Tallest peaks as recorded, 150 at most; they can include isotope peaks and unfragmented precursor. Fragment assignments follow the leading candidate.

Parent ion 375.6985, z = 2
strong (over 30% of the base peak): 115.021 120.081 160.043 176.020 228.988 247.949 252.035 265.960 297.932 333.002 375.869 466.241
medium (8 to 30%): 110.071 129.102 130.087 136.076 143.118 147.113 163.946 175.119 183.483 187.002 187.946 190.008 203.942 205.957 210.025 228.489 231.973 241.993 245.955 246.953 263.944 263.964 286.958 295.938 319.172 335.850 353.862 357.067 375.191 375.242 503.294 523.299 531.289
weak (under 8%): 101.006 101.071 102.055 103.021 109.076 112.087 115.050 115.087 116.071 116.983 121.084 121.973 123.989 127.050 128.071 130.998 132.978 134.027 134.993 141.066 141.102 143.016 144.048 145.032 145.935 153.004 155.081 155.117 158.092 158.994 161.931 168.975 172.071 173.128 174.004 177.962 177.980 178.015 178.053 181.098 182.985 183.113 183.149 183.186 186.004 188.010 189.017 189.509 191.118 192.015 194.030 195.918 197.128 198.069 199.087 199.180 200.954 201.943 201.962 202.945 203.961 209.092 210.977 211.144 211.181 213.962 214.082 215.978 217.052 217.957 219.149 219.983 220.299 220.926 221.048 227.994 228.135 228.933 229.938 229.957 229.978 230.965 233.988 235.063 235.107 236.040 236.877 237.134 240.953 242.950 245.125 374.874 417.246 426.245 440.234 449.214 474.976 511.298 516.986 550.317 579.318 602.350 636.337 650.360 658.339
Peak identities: 175.119 = y1+, 319.172 = y3+, 466.241 = y4+, 579.318 = y5+, 115.050 = b2+, 172.071 = b3+, 158.092 = y1-NH3+, 245.125 = y2-NH3+, 449.214 = y4-NH3+, 112.087 = imm(R-NH3), 120.081 = imm(F), 121.084 = imm(F) isotope
Suggested sequence: GGGLFGSR
Probability correct: 0.90
Calculated monoisotopic mass: 749.3820 Da
Mass error: +0.5 ppm
Intensity explained: 12%
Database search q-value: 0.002
Taxon: Mus musculus

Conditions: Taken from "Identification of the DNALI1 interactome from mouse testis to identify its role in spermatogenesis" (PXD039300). The sample is from Mus musculus. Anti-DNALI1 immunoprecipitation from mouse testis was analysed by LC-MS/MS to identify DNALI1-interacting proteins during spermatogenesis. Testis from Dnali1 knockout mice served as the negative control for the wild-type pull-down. Recorded for this sample: material: testis; genotype: Dnali1 knockout; treatment: anti-DNALI1 immunoprecipitation; extract: anti-DNALI1 immunoprecipitate; method: Orbitrap Fusion HCD DDA. Digestion of the proteins employed trypsin. Processing: isotope clusters collapsed and converted to charge 1; other peaks left as measured.